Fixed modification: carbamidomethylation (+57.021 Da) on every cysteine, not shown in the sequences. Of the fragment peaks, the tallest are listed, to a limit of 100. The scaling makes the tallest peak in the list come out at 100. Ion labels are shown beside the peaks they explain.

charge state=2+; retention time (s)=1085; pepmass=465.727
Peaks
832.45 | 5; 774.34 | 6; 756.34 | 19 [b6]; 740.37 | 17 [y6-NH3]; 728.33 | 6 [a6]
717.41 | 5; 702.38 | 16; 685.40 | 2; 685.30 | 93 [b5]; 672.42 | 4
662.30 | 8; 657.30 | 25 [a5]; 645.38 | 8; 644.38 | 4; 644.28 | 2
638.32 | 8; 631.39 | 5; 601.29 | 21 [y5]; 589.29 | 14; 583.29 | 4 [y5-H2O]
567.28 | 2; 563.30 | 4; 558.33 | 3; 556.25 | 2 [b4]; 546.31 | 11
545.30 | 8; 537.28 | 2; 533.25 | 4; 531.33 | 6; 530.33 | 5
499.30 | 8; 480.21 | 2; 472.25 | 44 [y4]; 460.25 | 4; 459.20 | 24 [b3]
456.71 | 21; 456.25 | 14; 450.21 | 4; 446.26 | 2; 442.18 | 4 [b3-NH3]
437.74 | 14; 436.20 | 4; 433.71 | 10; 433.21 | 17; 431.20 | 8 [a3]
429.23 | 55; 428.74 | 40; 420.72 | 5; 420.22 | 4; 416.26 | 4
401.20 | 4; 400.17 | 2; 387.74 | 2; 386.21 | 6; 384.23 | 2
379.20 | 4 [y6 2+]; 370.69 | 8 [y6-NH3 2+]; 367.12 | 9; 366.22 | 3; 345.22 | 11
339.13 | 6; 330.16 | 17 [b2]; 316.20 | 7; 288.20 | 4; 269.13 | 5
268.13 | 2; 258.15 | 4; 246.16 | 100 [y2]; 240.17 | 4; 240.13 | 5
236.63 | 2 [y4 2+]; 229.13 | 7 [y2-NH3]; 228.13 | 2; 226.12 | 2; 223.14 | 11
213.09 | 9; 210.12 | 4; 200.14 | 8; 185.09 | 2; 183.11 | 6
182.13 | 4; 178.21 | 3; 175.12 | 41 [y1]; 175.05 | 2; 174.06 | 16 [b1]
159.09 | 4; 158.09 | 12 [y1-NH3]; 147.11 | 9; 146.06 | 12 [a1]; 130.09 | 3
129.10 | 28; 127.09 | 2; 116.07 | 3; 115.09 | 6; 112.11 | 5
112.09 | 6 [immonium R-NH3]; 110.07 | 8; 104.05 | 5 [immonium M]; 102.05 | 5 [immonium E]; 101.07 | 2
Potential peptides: {"[Acetyl]-MREPEAR": "90%"}
PTMs: acetylation on the N-terminus
Elemental formula: C37H63N13O13S
Backbone bonds with an ion: 6 of 6
Residues the ladder does not order: none

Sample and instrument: Recorded for this sample: run type: standard; material: synthetic tryptic peptide pool. Spectra were acquired by HCD fragmentation; the instrument was Orbitrap Fusion ETD. Source: synthetic peptides.